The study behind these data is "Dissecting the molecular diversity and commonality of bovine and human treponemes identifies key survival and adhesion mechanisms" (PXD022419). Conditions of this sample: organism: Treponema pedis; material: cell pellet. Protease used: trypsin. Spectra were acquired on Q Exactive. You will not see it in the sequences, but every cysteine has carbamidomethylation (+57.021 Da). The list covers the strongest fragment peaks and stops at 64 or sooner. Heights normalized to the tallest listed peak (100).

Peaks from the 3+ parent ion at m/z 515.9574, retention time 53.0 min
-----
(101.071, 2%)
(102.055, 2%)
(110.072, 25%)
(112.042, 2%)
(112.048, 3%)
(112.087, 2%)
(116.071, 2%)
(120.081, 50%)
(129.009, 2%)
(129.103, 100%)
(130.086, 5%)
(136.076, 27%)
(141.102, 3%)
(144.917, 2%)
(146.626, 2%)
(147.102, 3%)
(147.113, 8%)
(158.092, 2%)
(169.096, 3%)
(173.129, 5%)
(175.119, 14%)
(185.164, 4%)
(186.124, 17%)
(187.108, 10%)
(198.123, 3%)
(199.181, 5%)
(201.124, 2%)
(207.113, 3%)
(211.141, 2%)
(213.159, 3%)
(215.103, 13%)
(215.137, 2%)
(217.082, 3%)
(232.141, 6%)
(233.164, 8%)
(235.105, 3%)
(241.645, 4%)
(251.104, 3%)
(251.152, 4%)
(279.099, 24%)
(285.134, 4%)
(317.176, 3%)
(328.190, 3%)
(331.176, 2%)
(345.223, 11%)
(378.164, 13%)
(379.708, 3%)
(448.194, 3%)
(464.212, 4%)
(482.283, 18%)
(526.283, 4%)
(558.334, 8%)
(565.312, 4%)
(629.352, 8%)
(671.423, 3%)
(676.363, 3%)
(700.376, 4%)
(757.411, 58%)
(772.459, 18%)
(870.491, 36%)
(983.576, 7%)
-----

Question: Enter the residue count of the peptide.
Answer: 14 amino acid residues.

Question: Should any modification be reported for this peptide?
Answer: No modifications to list.

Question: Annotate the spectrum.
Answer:
- y7, 757.411
- imm. F, 120.081
- y8, 870.491
- imm. Y, 136.076
- imm. H, 110.072
- int YD, 279.099
- y4, 482.283
- b2, 186.124
- y1, 175.119
- int DV, 215.103
- int YDV, 378.164
- y3, 345.223
- int DV-28, 187.108
- y5, 629.352
- y9, 983.576
- y2, 232.141
- y4(2+), 241.645
- int VL-28, 185.164
- int FH, 285.134
- b4, 464.212
- int VL, 213.159
- b6, 676.363
- int YD-28, 251.104
- b2-17, 169.096
- b3-18, 331.176
- imm. R-17, 112.087
- y1-17, 158.092

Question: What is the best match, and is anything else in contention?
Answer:
* GKYDVLIGAFHLGR (prob. 99%)

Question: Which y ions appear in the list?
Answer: y1, y2, y3, y4, y5, y7, y8 and y9.

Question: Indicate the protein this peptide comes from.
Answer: Phosphatase/nucleotidase (TPE_0660, S6A320, Treponema pedis), residues 246 to 259.

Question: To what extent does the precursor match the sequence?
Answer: theoretical_mz=515.9561; error=+2.6 ppm.